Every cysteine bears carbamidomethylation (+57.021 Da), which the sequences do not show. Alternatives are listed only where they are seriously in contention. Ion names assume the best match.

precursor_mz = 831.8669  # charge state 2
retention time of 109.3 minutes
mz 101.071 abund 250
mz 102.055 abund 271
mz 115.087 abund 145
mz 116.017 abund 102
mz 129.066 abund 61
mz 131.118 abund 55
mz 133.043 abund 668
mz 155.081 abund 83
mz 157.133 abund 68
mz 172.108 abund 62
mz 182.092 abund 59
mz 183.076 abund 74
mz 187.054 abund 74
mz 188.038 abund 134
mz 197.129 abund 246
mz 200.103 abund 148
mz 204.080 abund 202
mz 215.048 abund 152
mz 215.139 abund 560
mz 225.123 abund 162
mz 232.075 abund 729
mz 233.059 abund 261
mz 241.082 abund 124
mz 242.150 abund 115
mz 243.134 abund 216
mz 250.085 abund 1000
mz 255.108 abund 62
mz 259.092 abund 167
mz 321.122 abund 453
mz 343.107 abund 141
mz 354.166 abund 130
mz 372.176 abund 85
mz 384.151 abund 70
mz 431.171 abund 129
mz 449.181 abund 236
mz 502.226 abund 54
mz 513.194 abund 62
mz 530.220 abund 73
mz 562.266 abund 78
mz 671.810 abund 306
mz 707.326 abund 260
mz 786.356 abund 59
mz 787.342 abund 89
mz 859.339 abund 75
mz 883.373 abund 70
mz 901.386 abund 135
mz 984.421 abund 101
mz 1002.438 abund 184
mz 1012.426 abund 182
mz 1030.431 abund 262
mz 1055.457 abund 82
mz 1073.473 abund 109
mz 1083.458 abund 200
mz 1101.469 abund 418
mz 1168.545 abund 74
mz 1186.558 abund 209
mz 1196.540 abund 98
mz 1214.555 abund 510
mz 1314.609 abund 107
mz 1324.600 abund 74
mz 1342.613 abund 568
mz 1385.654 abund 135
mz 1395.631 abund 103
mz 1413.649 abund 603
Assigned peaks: 250.085 is y2 | 232.075 is y2-H2O | 133.043 is immonium C(cam) | 1413.649 is b12 | 1342.613 is b11 | 215.139 is a2 | 1214.555 is b10 | 321.122 is y3 | 1101.469 is b9 | 671.810 is b11(2+) | 102.055 is a1 | 1030.431 is b8 | 707.326 is b12(2+) | 101.071 is immonium Q | 449.181 is y4 | 243.134 is b2 | 1186.558 is a10 | 1083.458 is b9-H2O | 1002.438 is a8 | 1012.426 is b8-H2O | 259.092 is EE internal | 225.123 is b2-H2O | 200.103 is QA internal | 901.386 is b7 | 1385.654 is a12 | 354.166 is b3-H2O | 431.171 is y4-H2O | 241.082 is EE-H2O internal | 242.150 is LQ internal | 1073.473 is a9 | 1314.609 is a11 | 1395.631 is b12-H2O | 1196.540 is b10-H2O | 787.342 is b13(2+) | 372.176 is b3 | 562.266 is y5 | 1324.600 is b11-H2O | 530.220 is EERD internal | 883.373 is b7-H2O | 172.108 is QA-CO internal | 786.356 is b6
Best match: ELEEERDEALQACA - 0.99
Mods: only the fixed ones
Mass error: -0.6 ppm
Bonds covered: 10 of 13
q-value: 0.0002
Protein's organism: Brugia malayi
Measured neutral mass: 1661.719 Da
Residues the ladder does not order: E1-L2, E4-R6

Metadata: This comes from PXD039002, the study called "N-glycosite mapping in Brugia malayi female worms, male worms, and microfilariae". Sample from Brugia malayi. The protease here was trypsin. Tandem mass spectra were obtained on Q Exactive.